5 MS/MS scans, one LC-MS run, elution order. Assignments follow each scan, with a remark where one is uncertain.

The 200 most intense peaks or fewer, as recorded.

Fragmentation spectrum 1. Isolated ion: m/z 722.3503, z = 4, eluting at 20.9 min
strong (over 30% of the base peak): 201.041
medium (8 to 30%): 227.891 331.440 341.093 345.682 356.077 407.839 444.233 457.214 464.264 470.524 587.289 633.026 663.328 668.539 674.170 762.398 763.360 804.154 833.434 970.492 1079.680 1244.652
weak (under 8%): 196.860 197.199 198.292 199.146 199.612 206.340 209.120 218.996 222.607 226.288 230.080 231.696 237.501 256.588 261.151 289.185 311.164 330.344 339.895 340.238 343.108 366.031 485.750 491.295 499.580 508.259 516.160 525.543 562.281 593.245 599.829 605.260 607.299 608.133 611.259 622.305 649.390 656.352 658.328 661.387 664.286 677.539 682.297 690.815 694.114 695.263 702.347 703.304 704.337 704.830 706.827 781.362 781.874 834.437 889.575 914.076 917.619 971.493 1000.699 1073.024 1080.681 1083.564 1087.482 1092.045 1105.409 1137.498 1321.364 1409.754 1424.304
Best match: TLSLFM[+15.9949]DMSPFRQAC[+58.0055]IHAVTGTDAAK with an M+1 precursor, low / TLSLFMDM[+15.9949]SPFRQAC[+58.0055]IHAVTGTDAAK with an M+1 precursor, low
Neutral mass: 2885.372 Da (M+1 peak)
Ions assigned for the first candidate: 289.185 y3, 485.750 y10 2+, 562.281 y6, 663.328 y7, 762.398 y8, 833.434 y9, 834.437 y9 M+1, 970.492 y10, 971.493 y10 M+1

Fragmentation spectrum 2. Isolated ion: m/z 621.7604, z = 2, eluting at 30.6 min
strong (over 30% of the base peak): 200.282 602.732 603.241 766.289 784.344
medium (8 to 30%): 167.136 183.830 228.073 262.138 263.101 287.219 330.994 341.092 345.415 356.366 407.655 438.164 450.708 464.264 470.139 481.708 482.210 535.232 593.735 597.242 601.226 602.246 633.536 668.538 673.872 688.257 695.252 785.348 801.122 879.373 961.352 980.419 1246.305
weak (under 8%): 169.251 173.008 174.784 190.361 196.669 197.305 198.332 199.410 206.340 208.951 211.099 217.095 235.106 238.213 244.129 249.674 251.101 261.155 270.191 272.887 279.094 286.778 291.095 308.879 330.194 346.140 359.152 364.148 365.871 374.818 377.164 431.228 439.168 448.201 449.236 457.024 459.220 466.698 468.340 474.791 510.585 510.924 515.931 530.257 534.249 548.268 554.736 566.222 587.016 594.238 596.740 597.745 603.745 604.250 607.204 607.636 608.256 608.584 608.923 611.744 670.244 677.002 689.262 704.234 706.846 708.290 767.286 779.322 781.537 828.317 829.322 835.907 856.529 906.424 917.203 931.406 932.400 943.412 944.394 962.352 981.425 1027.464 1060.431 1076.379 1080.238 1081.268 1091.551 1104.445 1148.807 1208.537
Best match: FN[+0.9840]TLAEC[+58.0055]EQ[+0.9840]K, low
Neutral mass: 1241.506 Da
Ions assigned: 235.106 a2, 263.101 b2, 346.140 b3-H2O, 364.148 b3, 459.220 b4-H2O, 481.708 y8-H2O 2+, 482.210 y8-H2O 2+ M+1, 530.257 b5-H2O, 548.268 b5, 695.252 y5, 766.289 y6, 767.286 y6 M+1, 879.373 y7, 980.419 y8, 981.425 y8 M+1

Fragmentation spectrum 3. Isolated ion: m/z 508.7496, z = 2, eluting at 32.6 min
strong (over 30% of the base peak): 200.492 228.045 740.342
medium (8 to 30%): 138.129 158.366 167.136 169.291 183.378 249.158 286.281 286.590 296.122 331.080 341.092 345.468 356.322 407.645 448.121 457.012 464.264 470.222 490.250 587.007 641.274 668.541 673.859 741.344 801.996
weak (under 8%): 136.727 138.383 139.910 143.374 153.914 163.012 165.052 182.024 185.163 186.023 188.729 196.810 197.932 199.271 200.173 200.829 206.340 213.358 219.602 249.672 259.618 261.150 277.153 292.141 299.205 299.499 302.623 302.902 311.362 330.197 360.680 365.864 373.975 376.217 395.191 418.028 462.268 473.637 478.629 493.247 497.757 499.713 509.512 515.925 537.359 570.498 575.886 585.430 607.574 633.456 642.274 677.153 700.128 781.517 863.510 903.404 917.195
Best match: no reliable match
Neutral mass: 1015.485 Da

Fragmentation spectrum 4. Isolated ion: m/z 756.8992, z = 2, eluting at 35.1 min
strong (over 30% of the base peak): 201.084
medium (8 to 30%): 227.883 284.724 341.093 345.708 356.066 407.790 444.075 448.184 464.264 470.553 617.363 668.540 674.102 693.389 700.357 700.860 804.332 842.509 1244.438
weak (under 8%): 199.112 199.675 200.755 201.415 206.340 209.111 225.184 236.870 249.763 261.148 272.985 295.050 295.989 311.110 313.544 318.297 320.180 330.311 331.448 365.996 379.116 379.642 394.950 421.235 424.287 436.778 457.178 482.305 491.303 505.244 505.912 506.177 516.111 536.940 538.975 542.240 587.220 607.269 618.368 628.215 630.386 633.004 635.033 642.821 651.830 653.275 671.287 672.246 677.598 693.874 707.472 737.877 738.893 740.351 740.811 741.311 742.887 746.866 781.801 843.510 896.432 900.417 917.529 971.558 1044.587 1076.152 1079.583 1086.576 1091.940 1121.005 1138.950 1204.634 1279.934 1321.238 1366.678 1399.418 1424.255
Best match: LPSEN(deam)EPKPPLYK, medium
Neutral mass: 1511.784 Da
Ions assigned: 542.240 b5, 617.363 y5, 618.368 y5 M+1, 642.821 y11-H2O 2+, 651.830 y11 2+, 653.275 b6-H2O, 671.287 b6, 700.357 y12 2+, 700.860 y12 2+ M+1, 842.509 y7, 843.510 y7 M+1, 896.432 b8, 971.558 y8, 1086.576 y9, 1366.678 b12

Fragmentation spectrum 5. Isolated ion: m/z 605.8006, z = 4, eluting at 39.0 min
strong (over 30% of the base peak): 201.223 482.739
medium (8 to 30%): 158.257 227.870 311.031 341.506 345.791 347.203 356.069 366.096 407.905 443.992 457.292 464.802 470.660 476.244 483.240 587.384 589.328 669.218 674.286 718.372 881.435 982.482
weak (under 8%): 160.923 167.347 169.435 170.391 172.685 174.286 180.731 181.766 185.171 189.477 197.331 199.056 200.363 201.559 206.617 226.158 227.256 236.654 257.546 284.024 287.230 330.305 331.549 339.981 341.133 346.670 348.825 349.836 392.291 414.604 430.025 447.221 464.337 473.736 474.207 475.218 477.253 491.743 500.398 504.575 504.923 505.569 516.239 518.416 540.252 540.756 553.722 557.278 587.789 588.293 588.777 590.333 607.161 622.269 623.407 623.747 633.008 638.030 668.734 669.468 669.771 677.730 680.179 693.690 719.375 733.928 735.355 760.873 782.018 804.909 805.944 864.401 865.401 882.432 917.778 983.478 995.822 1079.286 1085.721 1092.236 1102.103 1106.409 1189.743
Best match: NAC[+58.0055]EVQTFKKLDTYEIETAR with an M+3 precursor, fairly high
Neutral mass: 2419.173 Da (M+3 peak)
Ions assigned: 347.203 y3, 476.244 y4, 482.739 y8-H2O 2+, 483.240 y8-H2O 2+ M+1, 491.743 y8 2+, 589.328 y5, 590.333 y5 M+1, 718.372 y6, 719.375 y6 M+1, 864.401 y7-NH3, 865.401 y7-NH3 M+1, 881.435 y7, 882.432 y7 M+1, 982.482 y8, 983.478 y8 M+1

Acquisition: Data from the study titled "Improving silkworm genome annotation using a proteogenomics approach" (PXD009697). The sample material stems from Bombyx mori. Proteogenomic reannotation of the silkworm genome using about 9.8 million mass spectra pooled from earlier proteomics analyses of many silkworm tissues (silk glands, gonads, head, brain, endocrine glands, hemolymph, fat body, embryo) of domestic silkworm and posterior silk gland of wild silkworm. Spectra were searched to find new genes, splice variants and corrected gene models. Proteins extracted, separated by SDS-PAGE, in-gel digested; peptides analysed by shotgun nanoflow LC-MS/MS on an Ettan MDLC system coupled to an LTQ-Orbitrap. Digestion: trypsin. Instrument for these spectra: LTQ Orbitrap.